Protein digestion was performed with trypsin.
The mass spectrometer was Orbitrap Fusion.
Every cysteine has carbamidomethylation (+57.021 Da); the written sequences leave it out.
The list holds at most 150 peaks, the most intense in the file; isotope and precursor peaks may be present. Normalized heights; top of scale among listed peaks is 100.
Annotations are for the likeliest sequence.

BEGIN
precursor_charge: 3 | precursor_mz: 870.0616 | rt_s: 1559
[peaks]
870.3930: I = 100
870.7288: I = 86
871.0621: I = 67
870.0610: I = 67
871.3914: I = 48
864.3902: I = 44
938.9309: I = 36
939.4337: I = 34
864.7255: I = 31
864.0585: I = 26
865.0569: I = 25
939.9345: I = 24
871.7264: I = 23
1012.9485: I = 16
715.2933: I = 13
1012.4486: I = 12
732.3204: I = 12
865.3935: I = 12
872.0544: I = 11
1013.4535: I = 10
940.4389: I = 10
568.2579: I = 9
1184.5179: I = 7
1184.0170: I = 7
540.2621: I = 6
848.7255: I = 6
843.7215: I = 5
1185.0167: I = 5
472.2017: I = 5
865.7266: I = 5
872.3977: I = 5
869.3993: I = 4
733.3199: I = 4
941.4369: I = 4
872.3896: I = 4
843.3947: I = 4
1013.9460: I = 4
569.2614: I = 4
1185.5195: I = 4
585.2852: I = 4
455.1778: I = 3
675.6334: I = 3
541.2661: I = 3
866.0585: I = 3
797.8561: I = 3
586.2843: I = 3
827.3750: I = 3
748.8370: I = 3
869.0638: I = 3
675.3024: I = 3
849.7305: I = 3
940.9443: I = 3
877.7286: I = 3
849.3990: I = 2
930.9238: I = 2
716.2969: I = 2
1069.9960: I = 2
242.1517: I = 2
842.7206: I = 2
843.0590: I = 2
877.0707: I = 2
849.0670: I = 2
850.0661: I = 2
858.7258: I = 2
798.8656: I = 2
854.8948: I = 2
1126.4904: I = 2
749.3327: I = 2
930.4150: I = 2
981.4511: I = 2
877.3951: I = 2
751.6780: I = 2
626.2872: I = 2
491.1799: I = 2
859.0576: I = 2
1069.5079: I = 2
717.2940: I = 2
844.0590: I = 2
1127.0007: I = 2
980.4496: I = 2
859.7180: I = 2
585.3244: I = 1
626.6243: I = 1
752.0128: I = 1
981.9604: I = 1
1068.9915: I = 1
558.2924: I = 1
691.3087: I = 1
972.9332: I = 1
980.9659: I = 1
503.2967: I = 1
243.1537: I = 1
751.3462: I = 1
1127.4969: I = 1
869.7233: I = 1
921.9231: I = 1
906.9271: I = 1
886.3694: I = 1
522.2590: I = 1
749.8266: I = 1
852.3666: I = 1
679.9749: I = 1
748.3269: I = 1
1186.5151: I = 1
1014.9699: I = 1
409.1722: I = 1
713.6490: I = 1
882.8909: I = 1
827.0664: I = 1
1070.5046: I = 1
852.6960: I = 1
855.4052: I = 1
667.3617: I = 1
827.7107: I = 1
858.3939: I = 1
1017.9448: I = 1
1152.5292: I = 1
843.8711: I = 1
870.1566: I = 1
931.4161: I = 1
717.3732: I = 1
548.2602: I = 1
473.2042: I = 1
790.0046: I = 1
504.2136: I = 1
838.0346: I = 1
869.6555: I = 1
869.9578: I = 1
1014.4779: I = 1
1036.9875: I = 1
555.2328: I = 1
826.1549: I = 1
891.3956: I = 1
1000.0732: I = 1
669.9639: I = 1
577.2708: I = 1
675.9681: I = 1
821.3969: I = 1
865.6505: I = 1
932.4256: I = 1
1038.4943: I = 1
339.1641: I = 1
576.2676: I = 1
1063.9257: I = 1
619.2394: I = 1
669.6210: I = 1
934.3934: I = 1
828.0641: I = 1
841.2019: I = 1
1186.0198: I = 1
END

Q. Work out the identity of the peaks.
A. 503.2967 = y4, 576.2676 = y9++, 691.3087 = y11++ +TE, 748.3269 = y12++ +N, 854.8948 = y14++ +NV, 938.9309 = y16++ +PA, 1012.4486 = y17++ +M[Oxidation], 1068.9915 = y18++ +I, 1184.0170 = y20++ +DD, 827.3750 = y21+++ +L, 242.1517 = b2 +QL, 472.2017 = b4 +DD, 585.2852 = b5 +I, 732.3204 = b6 +M[Oxidation], 906.9271 = y16-CH4SO++, 930.4150 = y16-NH3++, 980.4496 = y17-CH4SO++, 1036.9875 = y18-CH4SO++, 339.1641 = b3-H2O, 455.1778 = b4-NH3, 568.2579 = b5-NH3, 715.2933 = b6-NH3, 848.7255 = prec-CH4SO+++, 864.0585 = prec-H2O+++, 870.0610 = prec+++, 473.2042 = int. DIM[Oxidation]P, 491.1799 = int. DDIM[Oxidation], 569.2614 = b5-NH3 13C, 586.2843 = b5 13C, 716.2969 = b6-NH3 13C, 717.2940 = b6-NH3 13C2, 733.3199 = b6 13C, 827.7107 = y21+++ 13C, 849.0670 = prec-CH4SO+++ 13C, 849.3990 = prec-CH4SO+++ 13C2, 849.7305 = prec-CH4SO+++ 13C3, 864.3902 = prec-H2O+++ 13C, 864.7255 = prec-H2O+++ 13C2, 865.0569 = prec-H2O+++ 13C3, 870.3930 = prec+++ 13C, 870.7288 = prec+++ 13C2, 871.0621 = prec+++ 13C3, 930.9238 = y16-NH3++ 13C, 939.4337 = y16++ 13C, 939.9345 = y16++ 13C2, 940.4389 = y16++ 13C3, 1012.9485 = y17++ 13C, 1013.4535 = y17++ 13C2, 1184.5179 = y20++ 13C, 1185.0167 = y20++ 13C2, 1185.5195 = y20++ 13C3

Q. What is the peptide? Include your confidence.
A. QLDDIM[Oxidation]PANVNTEM[Oxidation]SNHYNITR (confidence 99%)